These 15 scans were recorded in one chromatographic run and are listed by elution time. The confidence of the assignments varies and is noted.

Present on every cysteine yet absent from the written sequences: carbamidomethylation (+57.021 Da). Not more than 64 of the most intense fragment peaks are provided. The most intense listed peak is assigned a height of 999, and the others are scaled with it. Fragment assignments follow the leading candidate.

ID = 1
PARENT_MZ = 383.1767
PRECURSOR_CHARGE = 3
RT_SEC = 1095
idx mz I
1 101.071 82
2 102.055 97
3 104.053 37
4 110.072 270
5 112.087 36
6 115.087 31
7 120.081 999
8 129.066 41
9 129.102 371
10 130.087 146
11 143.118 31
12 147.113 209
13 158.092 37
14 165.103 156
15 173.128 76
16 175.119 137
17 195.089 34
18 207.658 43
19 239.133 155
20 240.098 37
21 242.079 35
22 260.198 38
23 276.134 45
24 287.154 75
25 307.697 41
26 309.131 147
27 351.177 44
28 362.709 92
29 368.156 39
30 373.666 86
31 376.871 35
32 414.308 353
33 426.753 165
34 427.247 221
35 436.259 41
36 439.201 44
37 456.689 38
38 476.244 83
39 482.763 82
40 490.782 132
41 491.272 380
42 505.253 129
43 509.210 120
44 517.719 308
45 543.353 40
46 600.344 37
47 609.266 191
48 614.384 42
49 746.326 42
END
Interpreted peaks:
m/z 175.12: y1+ +R
m/z 609.27: y5+
m/z 746.33: y6+ +H
m/z 373.67: y6++
m/z 517.72: y9++ +SSN
m/z 158.09: y1-NH3+
m/z 509.21: y9-NH3++
m/z 173.13: a2+
m/z 102.06: Imm-E
m/z 104.05: Imm-M
m/z 110.07: Imm-H
m/z 112.09: Imm-R-NH3
Best candidate: LSSNHSEMSR
Match confidence: leaning
Also possible: nothing close

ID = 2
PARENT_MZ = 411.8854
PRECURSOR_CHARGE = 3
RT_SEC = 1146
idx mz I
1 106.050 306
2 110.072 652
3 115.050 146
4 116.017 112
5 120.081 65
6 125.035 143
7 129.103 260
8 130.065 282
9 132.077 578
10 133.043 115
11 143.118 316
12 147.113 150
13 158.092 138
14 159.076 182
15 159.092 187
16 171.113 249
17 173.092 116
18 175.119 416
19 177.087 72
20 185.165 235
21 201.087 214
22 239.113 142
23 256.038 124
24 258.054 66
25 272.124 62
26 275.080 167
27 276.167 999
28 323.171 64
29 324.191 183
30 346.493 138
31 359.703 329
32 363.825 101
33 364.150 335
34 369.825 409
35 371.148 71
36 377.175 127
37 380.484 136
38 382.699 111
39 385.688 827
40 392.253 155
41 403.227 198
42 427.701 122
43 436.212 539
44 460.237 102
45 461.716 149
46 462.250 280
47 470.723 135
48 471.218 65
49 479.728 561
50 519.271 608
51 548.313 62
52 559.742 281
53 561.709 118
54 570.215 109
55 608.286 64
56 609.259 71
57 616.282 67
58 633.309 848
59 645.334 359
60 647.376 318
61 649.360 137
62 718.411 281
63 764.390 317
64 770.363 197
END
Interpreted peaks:
m/z 175.12: y1+ +R
m/z 548.31: y5+
m/z 649.36: y6+ +T
m/z 764.39: y7+ +D
m/z 382.70: y7++
m/z 171.11: b2+ +VA
m/z 158.09: y1-NH3+
m/z 143.12: a2+
Best candidate: VAEAVDTTGSKR
Match confidence: leaning
Also possible: nothing close

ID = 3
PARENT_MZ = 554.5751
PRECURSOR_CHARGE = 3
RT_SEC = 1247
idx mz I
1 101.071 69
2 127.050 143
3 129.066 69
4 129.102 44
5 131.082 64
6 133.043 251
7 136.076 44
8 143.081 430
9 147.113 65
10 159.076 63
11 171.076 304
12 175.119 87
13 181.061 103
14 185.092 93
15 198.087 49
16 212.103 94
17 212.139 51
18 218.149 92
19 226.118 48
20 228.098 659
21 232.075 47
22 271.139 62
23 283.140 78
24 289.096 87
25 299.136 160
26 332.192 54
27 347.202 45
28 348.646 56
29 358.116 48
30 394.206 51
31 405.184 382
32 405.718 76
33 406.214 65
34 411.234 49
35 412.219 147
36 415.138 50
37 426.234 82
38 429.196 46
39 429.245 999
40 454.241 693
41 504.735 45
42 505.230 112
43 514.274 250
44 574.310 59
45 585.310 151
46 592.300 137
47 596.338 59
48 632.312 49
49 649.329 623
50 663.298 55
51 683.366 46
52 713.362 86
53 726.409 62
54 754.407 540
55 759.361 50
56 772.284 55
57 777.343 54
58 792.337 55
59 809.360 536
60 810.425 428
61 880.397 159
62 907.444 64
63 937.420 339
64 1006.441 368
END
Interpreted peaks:
m/z 175.12: y1+ +R
m/z 505.23: y5+
m/z 663.30: y7+ +AS
m/z 777.34: y8+ +N
m/z 159.08: b2+ +SA
m/z 772.28: b7+
m/z 198.09: b3-H2O+
m/z 131.08: a2+
m/z 101.07: Imm-Q
m/z 133.04: Imm-C(cam)
Best candidate: SAGQHCMLNASGGSER
Match confidence: tentative
Also possible: nothing close

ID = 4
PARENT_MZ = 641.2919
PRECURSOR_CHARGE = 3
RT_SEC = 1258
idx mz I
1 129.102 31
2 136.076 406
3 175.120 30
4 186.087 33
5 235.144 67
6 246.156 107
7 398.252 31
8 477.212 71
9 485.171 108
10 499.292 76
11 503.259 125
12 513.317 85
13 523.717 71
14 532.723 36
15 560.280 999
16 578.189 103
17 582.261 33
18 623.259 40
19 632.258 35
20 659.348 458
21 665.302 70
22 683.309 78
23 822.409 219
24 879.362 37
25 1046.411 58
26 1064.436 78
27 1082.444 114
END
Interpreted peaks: none
Best candidate: unidentified

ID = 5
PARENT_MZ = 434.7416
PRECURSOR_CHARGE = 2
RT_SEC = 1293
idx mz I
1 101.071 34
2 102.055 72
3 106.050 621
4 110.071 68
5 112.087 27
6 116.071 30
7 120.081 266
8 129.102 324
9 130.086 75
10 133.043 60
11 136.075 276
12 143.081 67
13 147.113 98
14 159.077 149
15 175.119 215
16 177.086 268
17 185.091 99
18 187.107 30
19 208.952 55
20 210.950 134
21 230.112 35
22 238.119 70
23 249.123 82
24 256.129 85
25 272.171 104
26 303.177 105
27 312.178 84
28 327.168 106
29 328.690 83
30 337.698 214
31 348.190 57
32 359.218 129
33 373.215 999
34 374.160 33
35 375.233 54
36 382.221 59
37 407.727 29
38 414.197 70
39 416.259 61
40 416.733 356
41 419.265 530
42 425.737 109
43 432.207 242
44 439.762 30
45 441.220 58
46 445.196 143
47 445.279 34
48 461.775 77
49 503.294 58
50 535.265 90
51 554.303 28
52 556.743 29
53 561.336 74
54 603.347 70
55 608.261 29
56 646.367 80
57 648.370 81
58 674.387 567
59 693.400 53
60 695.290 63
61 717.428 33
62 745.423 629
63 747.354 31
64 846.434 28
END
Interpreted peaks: none
Best candidate: no confident match

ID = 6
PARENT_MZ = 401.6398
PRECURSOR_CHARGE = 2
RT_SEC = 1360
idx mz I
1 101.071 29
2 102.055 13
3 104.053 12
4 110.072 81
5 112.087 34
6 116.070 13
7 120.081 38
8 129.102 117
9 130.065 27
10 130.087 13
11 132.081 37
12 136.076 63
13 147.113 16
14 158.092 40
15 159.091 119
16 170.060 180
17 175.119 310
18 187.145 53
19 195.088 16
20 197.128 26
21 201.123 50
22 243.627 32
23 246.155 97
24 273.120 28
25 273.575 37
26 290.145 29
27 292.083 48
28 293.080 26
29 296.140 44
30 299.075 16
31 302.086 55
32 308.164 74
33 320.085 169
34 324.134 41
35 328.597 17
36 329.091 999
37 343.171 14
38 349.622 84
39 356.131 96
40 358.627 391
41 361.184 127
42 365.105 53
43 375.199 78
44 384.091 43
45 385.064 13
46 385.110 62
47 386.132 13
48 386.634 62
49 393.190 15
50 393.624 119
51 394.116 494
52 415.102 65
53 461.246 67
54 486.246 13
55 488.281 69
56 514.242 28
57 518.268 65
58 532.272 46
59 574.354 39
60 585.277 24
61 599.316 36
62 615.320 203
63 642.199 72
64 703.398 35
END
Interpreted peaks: none
Best candidate: no reliable match

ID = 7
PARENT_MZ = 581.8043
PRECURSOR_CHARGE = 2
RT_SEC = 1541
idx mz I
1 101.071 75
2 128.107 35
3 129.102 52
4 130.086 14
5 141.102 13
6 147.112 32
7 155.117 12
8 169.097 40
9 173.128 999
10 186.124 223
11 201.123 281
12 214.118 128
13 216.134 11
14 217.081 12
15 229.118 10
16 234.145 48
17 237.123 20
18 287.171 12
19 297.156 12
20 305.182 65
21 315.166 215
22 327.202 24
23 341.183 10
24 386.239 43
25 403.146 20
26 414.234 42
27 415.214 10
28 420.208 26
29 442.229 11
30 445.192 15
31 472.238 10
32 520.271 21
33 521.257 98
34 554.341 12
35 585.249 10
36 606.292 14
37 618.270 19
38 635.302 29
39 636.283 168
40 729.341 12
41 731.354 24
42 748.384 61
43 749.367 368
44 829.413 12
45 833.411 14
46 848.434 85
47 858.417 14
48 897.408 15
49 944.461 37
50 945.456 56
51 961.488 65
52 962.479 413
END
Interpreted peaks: none
Best candidate: no peptide assigned
Several fragments fit a peptide of similar m/z: TVNVIDTNASK (2+), giving y1+ 147.11, b2+ 201.12, y2+ 234.15, y3+ 305.18, b3+ 315.17, b4+ 414.23, y5+ 520.27, y6+ 635.30, y7+ 748.38

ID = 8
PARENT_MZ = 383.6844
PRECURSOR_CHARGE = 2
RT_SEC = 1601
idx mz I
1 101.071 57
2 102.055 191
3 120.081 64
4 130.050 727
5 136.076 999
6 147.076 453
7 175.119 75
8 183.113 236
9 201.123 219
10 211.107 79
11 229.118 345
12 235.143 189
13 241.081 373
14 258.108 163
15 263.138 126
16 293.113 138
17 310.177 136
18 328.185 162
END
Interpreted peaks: none
Best candidate: none found

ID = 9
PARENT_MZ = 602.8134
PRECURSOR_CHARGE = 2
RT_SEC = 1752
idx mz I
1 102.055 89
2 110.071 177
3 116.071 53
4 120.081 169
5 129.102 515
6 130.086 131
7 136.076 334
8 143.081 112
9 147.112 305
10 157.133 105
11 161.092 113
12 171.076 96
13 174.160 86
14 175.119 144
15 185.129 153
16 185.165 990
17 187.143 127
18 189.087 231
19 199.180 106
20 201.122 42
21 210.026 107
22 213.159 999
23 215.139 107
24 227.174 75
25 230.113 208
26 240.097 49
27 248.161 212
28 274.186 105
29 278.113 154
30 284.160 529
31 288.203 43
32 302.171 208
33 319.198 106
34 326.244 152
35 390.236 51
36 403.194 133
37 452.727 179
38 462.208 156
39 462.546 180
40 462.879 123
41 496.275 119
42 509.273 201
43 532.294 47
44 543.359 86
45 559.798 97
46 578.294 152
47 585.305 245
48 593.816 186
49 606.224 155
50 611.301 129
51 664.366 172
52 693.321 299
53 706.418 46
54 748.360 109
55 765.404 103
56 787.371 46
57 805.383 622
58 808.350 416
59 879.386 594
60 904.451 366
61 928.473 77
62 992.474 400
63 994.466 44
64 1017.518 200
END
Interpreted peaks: none
Best candidate: not identified

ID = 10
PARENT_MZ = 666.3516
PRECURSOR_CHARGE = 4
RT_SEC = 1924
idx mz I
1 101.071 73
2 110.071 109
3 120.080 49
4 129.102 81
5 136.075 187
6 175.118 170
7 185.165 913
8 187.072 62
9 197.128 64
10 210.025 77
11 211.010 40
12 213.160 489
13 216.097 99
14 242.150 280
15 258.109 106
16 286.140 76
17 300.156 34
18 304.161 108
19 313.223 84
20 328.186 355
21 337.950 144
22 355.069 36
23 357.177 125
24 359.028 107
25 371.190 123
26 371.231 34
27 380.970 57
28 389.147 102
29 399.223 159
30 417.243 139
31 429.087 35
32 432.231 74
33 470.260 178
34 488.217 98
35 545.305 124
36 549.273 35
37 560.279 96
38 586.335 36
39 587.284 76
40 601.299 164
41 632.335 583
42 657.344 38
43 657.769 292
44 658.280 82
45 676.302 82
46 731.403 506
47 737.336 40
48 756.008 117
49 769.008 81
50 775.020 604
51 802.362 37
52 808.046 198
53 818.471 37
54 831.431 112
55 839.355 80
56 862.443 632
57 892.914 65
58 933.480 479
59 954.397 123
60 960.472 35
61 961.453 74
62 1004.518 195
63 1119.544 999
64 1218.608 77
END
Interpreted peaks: none
Best candidate: unknown

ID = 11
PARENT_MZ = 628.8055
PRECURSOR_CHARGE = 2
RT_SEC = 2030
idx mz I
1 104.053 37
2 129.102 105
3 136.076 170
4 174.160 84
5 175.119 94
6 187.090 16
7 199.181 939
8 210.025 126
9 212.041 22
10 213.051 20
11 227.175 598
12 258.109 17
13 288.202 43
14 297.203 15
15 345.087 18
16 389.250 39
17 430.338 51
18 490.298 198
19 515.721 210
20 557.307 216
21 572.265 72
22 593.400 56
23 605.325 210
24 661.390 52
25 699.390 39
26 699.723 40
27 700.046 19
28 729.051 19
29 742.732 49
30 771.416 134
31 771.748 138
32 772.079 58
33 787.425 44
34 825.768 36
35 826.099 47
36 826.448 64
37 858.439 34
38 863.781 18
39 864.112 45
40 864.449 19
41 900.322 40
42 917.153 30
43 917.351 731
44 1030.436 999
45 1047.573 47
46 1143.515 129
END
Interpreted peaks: none
Best candidate: not identified

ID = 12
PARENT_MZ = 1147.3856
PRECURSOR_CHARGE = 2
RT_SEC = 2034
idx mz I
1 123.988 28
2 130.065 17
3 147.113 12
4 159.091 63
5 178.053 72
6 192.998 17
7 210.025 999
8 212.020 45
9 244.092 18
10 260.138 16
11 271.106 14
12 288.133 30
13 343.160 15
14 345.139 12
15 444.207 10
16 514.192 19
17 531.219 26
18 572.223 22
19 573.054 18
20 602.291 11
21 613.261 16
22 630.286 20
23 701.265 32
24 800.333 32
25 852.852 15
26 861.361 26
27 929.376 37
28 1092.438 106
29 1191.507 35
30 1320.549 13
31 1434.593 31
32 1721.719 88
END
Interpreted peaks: none
Best candidate: no reliable match

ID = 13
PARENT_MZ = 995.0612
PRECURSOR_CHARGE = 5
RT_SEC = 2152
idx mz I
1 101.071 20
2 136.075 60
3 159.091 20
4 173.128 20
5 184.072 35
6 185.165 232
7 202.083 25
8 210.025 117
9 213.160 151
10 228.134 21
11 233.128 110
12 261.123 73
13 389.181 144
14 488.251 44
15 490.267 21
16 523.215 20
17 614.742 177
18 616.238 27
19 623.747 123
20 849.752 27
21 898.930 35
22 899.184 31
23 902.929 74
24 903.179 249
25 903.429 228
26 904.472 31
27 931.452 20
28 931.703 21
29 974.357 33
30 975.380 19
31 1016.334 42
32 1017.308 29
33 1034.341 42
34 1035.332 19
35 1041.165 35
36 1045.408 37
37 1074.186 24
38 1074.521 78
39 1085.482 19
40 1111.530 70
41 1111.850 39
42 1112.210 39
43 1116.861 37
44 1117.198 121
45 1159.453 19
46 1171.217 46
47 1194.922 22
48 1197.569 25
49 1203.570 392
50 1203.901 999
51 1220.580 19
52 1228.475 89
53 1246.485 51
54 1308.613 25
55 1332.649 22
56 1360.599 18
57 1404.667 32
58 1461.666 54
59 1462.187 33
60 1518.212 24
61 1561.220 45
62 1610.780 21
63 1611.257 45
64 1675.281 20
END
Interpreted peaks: none
Best candidate: no peptide assigned

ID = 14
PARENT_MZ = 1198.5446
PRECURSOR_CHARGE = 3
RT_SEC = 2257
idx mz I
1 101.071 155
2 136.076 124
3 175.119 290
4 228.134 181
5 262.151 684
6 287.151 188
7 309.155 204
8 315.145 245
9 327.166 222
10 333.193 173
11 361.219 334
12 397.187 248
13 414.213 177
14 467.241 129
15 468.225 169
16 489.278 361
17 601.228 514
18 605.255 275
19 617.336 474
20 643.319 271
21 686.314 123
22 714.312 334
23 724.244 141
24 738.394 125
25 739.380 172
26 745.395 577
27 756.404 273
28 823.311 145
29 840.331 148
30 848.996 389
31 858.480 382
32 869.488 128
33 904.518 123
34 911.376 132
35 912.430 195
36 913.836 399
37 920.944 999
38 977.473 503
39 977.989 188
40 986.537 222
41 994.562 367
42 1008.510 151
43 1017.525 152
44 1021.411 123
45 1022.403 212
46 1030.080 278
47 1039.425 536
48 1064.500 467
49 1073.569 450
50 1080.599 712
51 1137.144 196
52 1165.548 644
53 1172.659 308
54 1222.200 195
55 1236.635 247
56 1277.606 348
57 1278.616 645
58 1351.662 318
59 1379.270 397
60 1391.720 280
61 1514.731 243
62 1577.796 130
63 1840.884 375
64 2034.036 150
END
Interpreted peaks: none
Best candidate: unknown

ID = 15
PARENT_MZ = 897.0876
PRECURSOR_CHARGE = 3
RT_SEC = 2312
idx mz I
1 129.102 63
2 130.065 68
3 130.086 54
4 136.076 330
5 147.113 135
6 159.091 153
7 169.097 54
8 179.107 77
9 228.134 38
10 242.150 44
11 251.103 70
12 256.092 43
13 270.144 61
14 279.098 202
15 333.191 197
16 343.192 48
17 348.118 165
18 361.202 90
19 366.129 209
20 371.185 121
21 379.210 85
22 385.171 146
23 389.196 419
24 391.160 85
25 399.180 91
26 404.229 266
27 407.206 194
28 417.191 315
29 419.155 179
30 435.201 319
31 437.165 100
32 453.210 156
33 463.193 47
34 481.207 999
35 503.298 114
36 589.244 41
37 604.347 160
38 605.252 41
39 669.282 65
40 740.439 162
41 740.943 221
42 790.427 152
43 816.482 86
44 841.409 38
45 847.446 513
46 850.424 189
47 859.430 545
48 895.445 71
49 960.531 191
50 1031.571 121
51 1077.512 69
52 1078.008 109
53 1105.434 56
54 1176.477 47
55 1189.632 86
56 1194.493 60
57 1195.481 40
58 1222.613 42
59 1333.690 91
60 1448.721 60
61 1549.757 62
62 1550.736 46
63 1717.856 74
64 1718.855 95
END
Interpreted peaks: none
Best candidate: unknown

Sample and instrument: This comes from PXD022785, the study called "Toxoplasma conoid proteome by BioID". The biological source of the sample is Toxoplasma gondii RH. Recorded for this sample: strain: RH Δku80 TATi; material: tachyzoites; treatment: biotin; dose: 150 µM; time: 24 h; medium: ED1 medium in human foreskin fibroblasts; extract: streptavidin pulldown. Proteins were digested with trypsin. The mass spectrometer was Q Exactive.